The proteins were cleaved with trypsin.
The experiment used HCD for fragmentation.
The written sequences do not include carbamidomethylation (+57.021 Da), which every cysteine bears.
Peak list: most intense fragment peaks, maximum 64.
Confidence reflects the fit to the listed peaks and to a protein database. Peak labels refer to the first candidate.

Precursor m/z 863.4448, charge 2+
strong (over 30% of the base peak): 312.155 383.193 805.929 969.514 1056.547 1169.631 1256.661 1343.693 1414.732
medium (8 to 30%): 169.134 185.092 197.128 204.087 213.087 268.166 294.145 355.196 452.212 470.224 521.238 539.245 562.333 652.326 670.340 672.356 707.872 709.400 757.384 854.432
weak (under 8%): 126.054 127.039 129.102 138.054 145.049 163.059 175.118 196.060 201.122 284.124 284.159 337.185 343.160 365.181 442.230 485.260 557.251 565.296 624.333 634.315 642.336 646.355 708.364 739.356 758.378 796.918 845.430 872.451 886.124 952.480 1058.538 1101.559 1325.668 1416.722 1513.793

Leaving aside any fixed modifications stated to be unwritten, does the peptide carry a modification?
No, none to report.

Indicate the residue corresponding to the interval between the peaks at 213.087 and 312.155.
Peak-to-peak difference 99.068; matches valine (V), residue mass 99.068.

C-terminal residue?
Residue: arginine (R).

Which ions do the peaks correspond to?
ion	m/z
PV-CO internal	169.134
y(1)	175.118
a(2)	185.092
PV internal	197.128
SL internal	201.122
b(2)	213.087
PVA internal	268.166
a(3)	284.159
b(3)-H2O	294.145
b(3)	312.155
a(4)	355.196
b(4)-H2O	365.181
b(4)	383.193
a(5)	442.230
b(5)-H2O	452.212
b(5)	470.224
y(8)++	485.260
b(6)-H2O	539.245
b(6)	557.251
y(5)	562.333
b(7)-H2O	652.326
b(7)	670.340
y(12)++	672.356
y(13)++	707.872
y(6)	709.400
b(8)-H2O	739.356
y(15)-H2O++	796.918
y(15)++	805.929
b(9)	854.432
y(8)-NH3	952.480
y(8)	969.514
y(9)	1056.547
y(10)	1169.631
y(11)	1256.661
y(12)	1343.693
y(13)	1414.732
y(14)	1513.793

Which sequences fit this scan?
DPVASSLSPYFGTKTR - 0.99

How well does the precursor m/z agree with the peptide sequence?
Using the theoretical m/z of 863.4440, one obtains an error of +1.0 ppm.

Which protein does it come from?
Multiple inositol polyphosphate phosphatase 1 (MINPP1, Q9UNW1), residues 37 to 52.

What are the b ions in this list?
b2, b3, b4, b5, b6, b7 and b9.